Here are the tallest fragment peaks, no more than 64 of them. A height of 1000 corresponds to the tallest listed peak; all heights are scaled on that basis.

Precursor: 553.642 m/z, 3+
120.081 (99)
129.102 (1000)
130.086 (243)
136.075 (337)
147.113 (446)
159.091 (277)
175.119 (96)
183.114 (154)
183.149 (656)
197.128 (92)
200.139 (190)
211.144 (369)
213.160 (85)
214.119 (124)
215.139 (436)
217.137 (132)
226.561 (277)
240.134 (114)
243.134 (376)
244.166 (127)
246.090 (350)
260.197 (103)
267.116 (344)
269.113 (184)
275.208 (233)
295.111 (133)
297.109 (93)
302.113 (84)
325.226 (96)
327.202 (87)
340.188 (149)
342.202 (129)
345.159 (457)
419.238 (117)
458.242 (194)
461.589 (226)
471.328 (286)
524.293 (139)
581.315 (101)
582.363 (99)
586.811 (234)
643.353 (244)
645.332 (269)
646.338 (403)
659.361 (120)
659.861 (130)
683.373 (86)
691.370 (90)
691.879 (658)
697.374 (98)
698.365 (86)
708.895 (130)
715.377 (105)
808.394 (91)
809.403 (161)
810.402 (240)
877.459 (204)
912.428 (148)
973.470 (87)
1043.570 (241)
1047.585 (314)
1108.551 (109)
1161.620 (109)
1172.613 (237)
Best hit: LEVGVNPYLREELK (prob. 0.90)
PTMs: none
Elemental formula: C75H123N19O23
Theoretical neutral mass: 1657.9039 Da
Intensity explained: 30%
Bonds covered: 6 of 13
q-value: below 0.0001
Specificity: one end was not made by the enzyme
Order not fixed by the main ion series: L1-E2, G4-V5, P7-E12
Annotated peaks: [(129.102, "y1-H2O"), (130.086, "y1-NH3"), (136.075, "Imm-Y"), (147.113, "y1"), (215.139, "a2"), (243.134, "b2"), (260.197, "y2"), (342.202, "b3"), (524.293, "y8 2+"), (581.315, "y9 2+"), (659.361, "y11 2+"), (659.861, "y11 2+ M+1"), (691.370, "b7-H2O"), (708.895, "y12 2+"), (1047.585, "y8"), (1161.620, "y9")]

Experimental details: Sample from Fervidobacterium pennivorans DSM 9078. Recorded for this sample: strain: DSM 9078; genome: CP003260. Protein digestion was performed with trypsin. Acquisition instrument: Orbitrap Exploris 480.